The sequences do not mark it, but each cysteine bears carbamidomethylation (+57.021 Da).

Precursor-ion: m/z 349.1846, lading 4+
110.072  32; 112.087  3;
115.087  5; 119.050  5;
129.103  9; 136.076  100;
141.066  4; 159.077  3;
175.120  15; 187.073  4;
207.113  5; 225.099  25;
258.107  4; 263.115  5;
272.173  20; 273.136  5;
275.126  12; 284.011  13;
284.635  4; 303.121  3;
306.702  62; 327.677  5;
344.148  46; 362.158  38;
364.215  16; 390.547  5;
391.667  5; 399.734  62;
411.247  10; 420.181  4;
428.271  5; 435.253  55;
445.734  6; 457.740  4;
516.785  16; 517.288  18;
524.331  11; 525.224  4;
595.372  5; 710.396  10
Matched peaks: 110.072 H immonium, 112.087 R-NH3 immonium, 136.076 Y immonium, 159.077 int. AD-CO, 175.120 y1, 187.073 int. AD, 225.099 b2, 263.115 b4^2+, 272.173 y2, 275.126 int. HH, 306.702 y5^2+, 344.148 b3-H2O, 362.158 b3, 364.215 y6^2+, 390.547 y10^3+, 391.667 b7^2+, 399.734 y7^2+, 411.247 y3-NH3, 428.271 y3, 435.253 y8^2+, 516.785 y9^2+, 517.288 y9^2+ M+1, 524.331 y4-NH3, 525.224 b4, 595.372 y5-NH3, 710.396 y6-NH3
Proposed peptide: SHHYAADAIRPR
How sure: confident
Next best: none
Calculated mass: 1392.7011 Da; Intensity explained: 89%; Cleavages seen: 9 of 11; From protein: Probable guanine nucleotide exchange factor MCF2L2 (MCF2L2, Q86YR7); Taxon: Homo sapiens; Neutral mass: 1392.709 Da; Order taken from the database: S1-H2, A8-I9

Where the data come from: Source species: Homo sapiens. Spectra were acquired by HCD fragmentation.